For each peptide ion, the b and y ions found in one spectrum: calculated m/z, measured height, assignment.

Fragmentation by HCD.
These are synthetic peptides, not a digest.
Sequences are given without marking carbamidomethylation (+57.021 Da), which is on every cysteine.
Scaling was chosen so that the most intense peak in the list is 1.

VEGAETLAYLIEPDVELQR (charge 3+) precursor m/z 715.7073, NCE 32
175.119 [0.110] y1
229.118 [0.110] b2
303.178 [0.040] y2
416.262 [0.080] y3
428.730 [0.270] y7(2+)
545.304 [0.140] y4
587.267 [0.020] b6
644.373 [0.200] y5
700.351 [0.060] b7
759.400 [0.140] y6
771.388 [0.150] b8
856.452 [1.000] y7
930.491 [0.020] y16(2+)
934.452 [0.140] b9
985.495 [0.300] y8
1047.536 [0.070] b10
1098.579 [0.180] y9
1211.663 [0.040] y10

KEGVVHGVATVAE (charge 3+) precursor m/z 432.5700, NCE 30
148.060 [1.000] y1
219.098 [0.385] y2
258.145 [0.011] b2
325.685 [0.022] b6(2+)
354.195 [0.121] b7(2+)
403.730 [0.209] b8(2+)
414.235 [0.011] b4
439.248 [0.352] b9(2+)
489.772 [0.505] b10(2+)
513.303 [0.033] b5
539.306 [0.154] b11(2+)
574.825 [0.044] b12(2+)
650.362 [0.066] b6
707.383 [0.033] b7
806.452 [0.033] b8
877.489 [0.044] b9
978.537 [0.077] b10

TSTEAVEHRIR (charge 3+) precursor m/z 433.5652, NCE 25
175.119 [0.010] y1
189.087 [0.130] b2
291.185 [0.060] y4(2+)
355.706 [0.020] y5(2+)
405.241 [0.040] y6(2+)
440.759 [0.230] y7(2+)
505.281 [0.250] y8(2+)
506.246 [0.020] b9(2+)
555.804 [1.000] y9(2+)
599.320 [0.370] y10(2+)

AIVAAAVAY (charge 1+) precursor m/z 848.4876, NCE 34
182.081 [0.070] y1
185.128 [0.100] b2
253.118 [0.060] y2
284.197 [0.210] b3
352.187 [0.020] y3
355.234 [0.290] b4
423.224 [0.010] y4
426.271 [0.580] b5
497.308 [1.000] b6
565.298 [0.020] y6
596.377 [0.210] b7
664.366 [0.020] y7
667.414 [0.050] b8

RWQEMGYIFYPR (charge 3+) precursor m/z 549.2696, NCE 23
175.119 [0.010] y1
272.172 [0.100] y2
291.655 [0.100] y4(2+)
300.648 [0.010] b4(2+)
348.197 [0.130] y5(2+)
366.168 [0.010] b5(2+)
394.679 [0.100] b6(2+)
429.729 [0.020] y6(2+)
435.235 [0.280] y3
471.246 [0.030] b3
476.211 [0.110] b7(2+)
523.760 [0.010] y8(2+)
532.753 [0.070] b8(2+)
582.303 [1.000] y4
600.289 [0.160] b4
606.287 [0.020] b9(2+)
687.819 [0.010] b10(2+)
695.388 [0.330] y5
731.329 [0.080] b5
788.351 [0.390] b6
858.451 [0.050] y6
915.472 [0.110] y7
951.414 [0.550] b7
1064.498 [0.120] b8
1211.567 [0.020] b9